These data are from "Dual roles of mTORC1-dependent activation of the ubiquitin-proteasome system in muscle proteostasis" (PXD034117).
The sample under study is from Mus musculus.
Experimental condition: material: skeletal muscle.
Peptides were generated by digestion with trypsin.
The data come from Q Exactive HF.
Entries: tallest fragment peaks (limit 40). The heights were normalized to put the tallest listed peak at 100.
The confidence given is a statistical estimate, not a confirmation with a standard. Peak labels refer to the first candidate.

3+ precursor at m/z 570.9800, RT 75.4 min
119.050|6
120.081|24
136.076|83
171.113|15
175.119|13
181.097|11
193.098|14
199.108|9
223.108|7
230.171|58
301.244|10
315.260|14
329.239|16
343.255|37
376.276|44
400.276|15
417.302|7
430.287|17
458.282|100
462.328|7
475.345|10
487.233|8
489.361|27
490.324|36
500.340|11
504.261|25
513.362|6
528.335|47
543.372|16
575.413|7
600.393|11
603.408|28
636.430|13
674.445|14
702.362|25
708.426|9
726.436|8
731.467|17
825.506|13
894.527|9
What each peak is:
- F immonium, 120.081
- Y immonium, 136.076
- internal-PT-CO, 171.113
- y1, 175.119
- internal-PT-H2O, 181.097
- internal-PT, 199.108
- tag ion, 230.171
- a1, 315.260
- b1, 343.255
- a2, 462.328
- y4-NH3, 487.233
- b2, 490.324
- y4, 504.261
- a3, 575.413
- b3, 603.408
- b4, 674.445
- y6, 702.362
- b5, 731.467
- b6, 894.527
Peptide: [+229.1629]-LFLAGYDPTPTMR (highly likely)
PTMs: a TMT 6/10/11-plex tag on the N-terminus | Theoretical neutral mass: 1709.9014 Da | Precursor mass error: +9.8 ppm | Matched intensity: 52% | From protein: Vacuolar protein sorting-associated protein 26A (Vps26a, P40336) | Species: Mus musculus | Measured neutral mass: 1709.918 Da | Residues whose order the peaks leave open: P8-T9, P10-M12
Likely co-fragmented peptide: [+229.1629]-IGQPTVSYFLK[+229.1629]/3 at m/z 571.01, with y1 376.276, b2 400.276, y2 489.361, b3 528.335, y3 636.430, b5 726.436, b6 825.506